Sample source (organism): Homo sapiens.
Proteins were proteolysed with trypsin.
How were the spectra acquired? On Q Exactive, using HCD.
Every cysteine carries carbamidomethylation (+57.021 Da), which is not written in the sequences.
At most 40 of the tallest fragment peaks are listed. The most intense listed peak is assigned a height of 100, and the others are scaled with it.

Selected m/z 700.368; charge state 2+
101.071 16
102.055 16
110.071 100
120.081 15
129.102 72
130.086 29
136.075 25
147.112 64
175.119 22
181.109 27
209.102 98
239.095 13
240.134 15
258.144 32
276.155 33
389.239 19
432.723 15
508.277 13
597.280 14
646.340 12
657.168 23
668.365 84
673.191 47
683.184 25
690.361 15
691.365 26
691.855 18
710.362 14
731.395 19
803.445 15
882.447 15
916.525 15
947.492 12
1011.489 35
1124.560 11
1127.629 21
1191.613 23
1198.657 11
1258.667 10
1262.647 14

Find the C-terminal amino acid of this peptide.
Residue: lysine (K).

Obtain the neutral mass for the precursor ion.
Multiplying (m/z − 1.00728) by 2 gives a neutral mass of 1398.721 Da.

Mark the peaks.
147.112: y1 +K
276.155: y2 +E
389.239: y3 +I
690.361: y6 +TAE
803.445: y7 +L
916.525: y8 +L
1191.613: y10 +M[Oxidation]Q
1262.647: y11 +A
209.102: b2 +HA
597.280: b5 +M[Oxidation]QL
710.362: b6 +L
882.447: b8 +TA
1011.489: b9 +E
1124.560: b10 +I
129.102: y1-18
130.086: y1-17
258.144: y2-18
1127.629: y10-64
1198.657: y11-64
432.723: b8-18^2+
947.492: b9-64
181.109: a2
668.365: p-64^2+
691.365: p-18^2+
691.855: p-17^2+
101.071: Q immonium
102.055: E immonium
110.071: H immonium

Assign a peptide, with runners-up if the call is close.
HAM[Oxidation]QLLTAEIEK - 99%

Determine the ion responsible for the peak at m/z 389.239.
m/z 389.239 represents y3, namely the last 3 residues (IEK), charge 1+.

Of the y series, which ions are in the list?
y1, y2, y3, y6, y7, y8, y10 and y11.

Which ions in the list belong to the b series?
b2, b5, b6, b8, b9 and b10.